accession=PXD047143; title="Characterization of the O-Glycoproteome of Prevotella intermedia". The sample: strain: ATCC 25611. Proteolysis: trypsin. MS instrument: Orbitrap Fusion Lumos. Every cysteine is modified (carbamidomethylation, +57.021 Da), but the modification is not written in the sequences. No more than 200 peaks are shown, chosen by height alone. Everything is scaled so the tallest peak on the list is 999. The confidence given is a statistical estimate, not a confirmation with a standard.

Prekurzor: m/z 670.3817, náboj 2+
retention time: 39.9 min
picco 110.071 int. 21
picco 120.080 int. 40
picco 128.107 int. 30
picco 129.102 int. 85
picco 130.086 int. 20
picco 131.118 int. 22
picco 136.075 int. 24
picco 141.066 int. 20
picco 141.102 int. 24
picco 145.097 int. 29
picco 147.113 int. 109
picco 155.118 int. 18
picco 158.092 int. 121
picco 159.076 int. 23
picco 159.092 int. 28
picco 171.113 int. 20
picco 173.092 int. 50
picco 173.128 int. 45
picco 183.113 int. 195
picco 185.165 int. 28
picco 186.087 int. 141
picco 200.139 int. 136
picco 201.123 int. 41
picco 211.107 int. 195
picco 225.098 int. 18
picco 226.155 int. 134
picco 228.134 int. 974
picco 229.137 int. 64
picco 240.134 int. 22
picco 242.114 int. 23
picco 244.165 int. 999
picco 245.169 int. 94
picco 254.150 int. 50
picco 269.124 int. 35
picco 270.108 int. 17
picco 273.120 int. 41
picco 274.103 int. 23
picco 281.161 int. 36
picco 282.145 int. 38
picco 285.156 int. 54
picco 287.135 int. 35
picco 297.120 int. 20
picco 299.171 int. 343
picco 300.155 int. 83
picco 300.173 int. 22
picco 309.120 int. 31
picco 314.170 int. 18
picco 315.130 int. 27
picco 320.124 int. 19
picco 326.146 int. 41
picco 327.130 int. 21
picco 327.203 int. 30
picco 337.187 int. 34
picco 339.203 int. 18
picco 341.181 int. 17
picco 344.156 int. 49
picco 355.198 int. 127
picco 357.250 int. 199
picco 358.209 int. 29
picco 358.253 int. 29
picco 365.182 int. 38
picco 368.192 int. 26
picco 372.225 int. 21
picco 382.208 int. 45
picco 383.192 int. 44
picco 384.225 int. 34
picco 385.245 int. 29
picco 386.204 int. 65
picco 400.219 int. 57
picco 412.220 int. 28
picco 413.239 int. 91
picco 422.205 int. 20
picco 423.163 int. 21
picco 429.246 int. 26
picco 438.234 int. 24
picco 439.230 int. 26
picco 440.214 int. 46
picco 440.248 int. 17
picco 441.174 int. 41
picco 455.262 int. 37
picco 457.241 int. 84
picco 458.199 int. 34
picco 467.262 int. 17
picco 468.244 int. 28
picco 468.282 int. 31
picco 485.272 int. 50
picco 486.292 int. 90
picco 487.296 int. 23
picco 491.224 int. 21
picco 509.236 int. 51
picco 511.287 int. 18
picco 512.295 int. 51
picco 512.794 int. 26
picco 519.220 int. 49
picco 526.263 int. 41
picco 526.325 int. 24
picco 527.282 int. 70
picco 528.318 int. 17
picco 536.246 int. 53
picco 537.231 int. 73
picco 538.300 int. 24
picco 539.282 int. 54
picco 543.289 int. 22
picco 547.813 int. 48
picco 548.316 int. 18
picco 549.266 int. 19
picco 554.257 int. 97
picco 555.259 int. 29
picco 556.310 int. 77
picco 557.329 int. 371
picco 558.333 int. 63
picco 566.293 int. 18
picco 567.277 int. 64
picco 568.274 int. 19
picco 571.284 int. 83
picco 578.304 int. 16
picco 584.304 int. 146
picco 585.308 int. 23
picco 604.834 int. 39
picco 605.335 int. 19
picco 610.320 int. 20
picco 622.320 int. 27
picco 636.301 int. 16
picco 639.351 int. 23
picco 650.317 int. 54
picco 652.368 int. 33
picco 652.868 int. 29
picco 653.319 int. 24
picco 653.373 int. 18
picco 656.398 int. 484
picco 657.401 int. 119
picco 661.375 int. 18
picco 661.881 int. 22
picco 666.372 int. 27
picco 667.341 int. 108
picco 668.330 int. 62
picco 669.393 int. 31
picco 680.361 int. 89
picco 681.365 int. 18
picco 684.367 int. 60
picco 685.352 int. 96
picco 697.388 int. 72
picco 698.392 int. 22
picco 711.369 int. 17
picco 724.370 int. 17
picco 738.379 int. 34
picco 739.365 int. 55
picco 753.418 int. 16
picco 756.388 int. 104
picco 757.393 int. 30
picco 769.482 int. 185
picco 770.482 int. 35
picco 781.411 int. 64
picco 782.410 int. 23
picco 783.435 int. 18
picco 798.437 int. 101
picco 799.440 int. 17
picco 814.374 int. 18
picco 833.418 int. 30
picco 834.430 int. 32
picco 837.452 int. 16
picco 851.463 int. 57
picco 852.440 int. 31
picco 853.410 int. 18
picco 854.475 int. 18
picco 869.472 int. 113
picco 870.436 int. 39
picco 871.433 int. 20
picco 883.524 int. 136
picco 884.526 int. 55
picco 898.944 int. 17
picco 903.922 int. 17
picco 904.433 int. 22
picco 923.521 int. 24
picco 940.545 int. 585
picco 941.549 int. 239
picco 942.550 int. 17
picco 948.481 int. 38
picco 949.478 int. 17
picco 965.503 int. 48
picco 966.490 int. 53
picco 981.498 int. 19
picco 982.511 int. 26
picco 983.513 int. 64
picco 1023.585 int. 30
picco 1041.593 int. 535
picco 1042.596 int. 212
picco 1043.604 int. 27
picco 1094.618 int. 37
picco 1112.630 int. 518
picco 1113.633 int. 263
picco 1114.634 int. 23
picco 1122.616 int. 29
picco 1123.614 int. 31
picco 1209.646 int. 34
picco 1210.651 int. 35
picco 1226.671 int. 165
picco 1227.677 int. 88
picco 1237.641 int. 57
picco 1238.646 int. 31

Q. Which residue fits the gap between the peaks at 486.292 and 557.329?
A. The difference is 71.037, which corresponds to alanine (A), residue mass 71.037.

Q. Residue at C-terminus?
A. K = lysine.

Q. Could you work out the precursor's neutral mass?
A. 1338.749 Da = 2 × (m/z − 1.00728).

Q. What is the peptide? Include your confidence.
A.
1. INATGNIVAEIPK | secure

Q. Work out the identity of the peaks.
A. y1-18 at 129.102, y1-17 at 130.086, internal-TG-18 at 141.066, internal-AT-28 at 145.097, y1 at 147.113, internal-NA-28 at 158.092, internal-TG at 159.076, internal-VA at 171.113, internal-AT at 173.092, internal-NA at 186.087, a2 at 200.139, b2-17 at 211.107, y2-18 at 226.155, b2 at 228.134, b2 M+1 at 229.137, y2 at 244.165, y2 M+1 at 245.169, internal-NAT-18 at 269.124, internal-TGN at 273.120, b3-18 at 281.161, b3-17 at 282.145, internal-GNI at 285.156, internal-NAT at 287.135, b3 at 299.171, internal-VAE at 300.155, b3 M+1 at 300.173, internal-AEI at 314.170, internal-NIV at 327.203, internal-NATG at 344.156, y3 at 357.250, y3 M+1 at 358.253, a4 at 372.225, b4-18 at 382.208, b4-17 at 383.192, internal-GNIV at 384.225, y7^2+ at 385.245, internal-TGNI at 386.204, b4 at 400.219, internal-IVAE at 413.239, a5 at 429.246, b5-18 at 439.230, b5-17 at 440.214, b5 at 457.241, y4-18 at 468.282, y4 at 486.292, y4 M+1 at 487.296, y10-18^2+ at 512.295, y10-18^2+ M+1 at 512.794, a6 at 543.289, y11-18^2+ at 547.813, y11-18^2+ M+1 at 548.316, b6-17 at 554.257, b6-17 M+1 at 555.259, y5 at 557.329, y5 M+1 at 558.333, b6 at 571.284, y12-18^2+ at 604.834, y12-18^2+ M+1 at 605.335, y6 at 656.398, y6 M+1 at 657.401, parent-18^2+ at 661.375, parent-18^2+ M+1 at 661.881, b7-17 at 667.341, b7 at 684.367, y7 at 769.482, y7 M+1 at 770.482, b8 at 783.435, b9-17 at 837.452, b9 at 854.475, y8 at 883.524, y8 M+1 at 884.526, y9-17 at 923.521, y9 at 940.545, y9 M+1 at 941.549, y9 M+2 at 942.550, b10-18 at 965.503, b10-17 at 966.490, b10 at 983.513, y10-18 at 1023.585, y10 at 1041.593, y10 M+1 at 1042.596, y10 M+2 at 1043.604, y11-18 at 1094.618, y11 at 1112.630, y11 M+1 at 1113.633, y11 M+2 at 1114.634, y12-17 at 1209.646, y12-17 M+1 at 1210.651, y12 at 1226.671, y12 M+1 at 1227.677

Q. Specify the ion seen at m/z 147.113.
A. The ion observed at m/z 147.113 is y1. It represents the last residue (K), charge 1+.